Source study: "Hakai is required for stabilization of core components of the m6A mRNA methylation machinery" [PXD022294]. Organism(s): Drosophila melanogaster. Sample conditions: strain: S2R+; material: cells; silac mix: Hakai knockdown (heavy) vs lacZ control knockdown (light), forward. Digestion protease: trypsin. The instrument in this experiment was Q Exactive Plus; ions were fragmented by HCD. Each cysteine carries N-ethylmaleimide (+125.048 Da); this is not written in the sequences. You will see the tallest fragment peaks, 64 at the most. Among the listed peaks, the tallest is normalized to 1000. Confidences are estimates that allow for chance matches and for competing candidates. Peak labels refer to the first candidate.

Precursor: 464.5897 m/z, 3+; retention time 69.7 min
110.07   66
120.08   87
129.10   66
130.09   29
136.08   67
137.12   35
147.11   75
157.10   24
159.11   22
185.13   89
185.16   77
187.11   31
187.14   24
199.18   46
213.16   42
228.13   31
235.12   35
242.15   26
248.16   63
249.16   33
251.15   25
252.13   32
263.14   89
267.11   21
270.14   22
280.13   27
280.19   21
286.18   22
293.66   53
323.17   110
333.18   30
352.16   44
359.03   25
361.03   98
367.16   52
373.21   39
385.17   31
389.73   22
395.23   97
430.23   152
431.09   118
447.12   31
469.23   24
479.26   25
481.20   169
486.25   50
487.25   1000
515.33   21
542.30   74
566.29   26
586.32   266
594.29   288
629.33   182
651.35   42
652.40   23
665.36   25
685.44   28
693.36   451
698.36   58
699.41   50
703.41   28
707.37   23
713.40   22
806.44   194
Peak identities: y1 = 185.13, y2 = 286.18, y3 = 373.21, y3 2+ = 187.11, y4 = 430.23, y5 = 487.25, y6 = 586.32, y6 2+ = 293.66, b3 = 352.16, b4 = 481.20, b5 = 594.29, b6 = 693.36, b7 = 806.44, y5-H2O 2+ = 235.12, a5 = 566.29, a6 = 665.36, int VG-CO = 129.10, int VG = 157.10, int IV-CO = 185.16, int IV = 213.16, int HE = 267.11, int VHEI = 479.26, imm. H = 110.07
Peptide candidates: {"DVHEIVLVGGSTR[+10.0083]": "secure"}
Modified residues: a heavy SILAC label on R13 | Molecular formula: C53[13C]6H100N14[15N]4O20 | Precursor error: +2.1 ppm | Matched intensity: 62% | Bond coverage: 10 of 12 | Residues whose order the peaks leave open: D1-H3